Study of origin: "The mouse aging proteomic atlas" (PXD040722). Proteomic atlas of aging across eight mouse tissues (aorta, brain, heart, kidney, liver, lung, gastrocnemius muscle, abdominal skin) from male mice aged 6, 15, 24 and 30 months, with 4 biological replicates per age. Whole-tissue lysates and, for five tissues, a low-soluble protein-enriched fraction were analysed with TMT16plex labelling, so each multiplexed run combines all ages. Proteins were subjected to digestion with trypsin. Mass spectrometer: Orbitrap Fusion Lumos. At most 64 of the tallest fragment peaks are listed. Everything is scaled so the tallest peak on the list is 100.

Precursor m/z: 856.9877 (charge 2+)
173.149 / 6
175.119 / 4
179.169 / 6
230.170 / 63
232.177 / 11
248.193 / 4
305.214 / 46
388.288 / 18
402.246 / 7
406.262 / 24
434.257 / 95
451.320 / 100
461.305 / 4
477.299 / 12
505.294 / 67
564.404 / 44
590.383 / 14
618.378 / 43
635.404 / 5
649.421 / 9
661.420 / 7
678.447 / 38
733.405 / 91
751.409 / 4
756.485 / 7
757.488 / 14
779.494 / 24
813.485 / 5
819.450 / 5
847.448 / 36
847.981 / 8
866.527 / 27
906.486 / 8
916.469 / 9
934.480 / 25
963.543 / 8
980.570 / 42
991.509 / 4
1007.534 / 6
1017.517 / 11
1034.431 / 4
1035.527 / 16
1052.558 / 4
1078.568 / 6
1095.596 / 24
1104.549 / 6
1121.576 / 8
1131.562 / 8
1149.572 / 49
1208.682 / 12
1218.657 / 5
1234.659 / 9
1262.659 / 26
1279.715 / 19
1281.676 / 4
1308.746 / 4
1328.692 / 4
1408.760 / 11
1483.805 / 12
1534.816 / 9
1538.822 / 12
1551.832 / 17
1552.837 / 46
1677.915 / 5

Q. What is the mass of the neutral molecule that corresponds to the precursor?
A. The expression (m/z − 1.00728) × 2 evaluates to 1711.961 Da.

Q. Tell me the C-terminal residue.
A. Lysine, K.

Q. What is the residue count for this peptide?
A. Peptide length = 10 residues.

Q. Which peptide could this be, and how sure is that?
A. (tmtpro)-EALDNSTNLK(tmtpro)
P(correct): 0.99

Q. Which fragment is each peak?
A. whole tag at 305.214, a1 at 406.262, b1 at 434.257, y1 at 451.320, a2 at 477.299, b2 at 505.294, y2 at 564.404, a3 at 590.383, b3 at 618.378, y3-17 at 661.420, y3 at 678.447, b4 at 733.405, y4 at 779.494, a5 at 819.450, b5 at 847.448, p-18^2 at 847.981, y5 at 866.527, a6 at 906.486, b6-18 at 916.469, b6 at 934.480, y6-17 at 963.543, y6 at 980.570, a7 at 1007.534, b7-18 at 1017.517, b7 at 1035.527, y7-17 at 1078.568, y7 at 1095.596, a8 at 1121.576, b8-18 at 1131.562, b8 at 1149.572, y8 at 1208.682, a9 at 1234.659, b9 at 1262.659, y9 at 1279.715

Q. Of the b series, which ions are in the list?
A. b1, b2, b3, b4, b5, b6, b7, b8 and b9.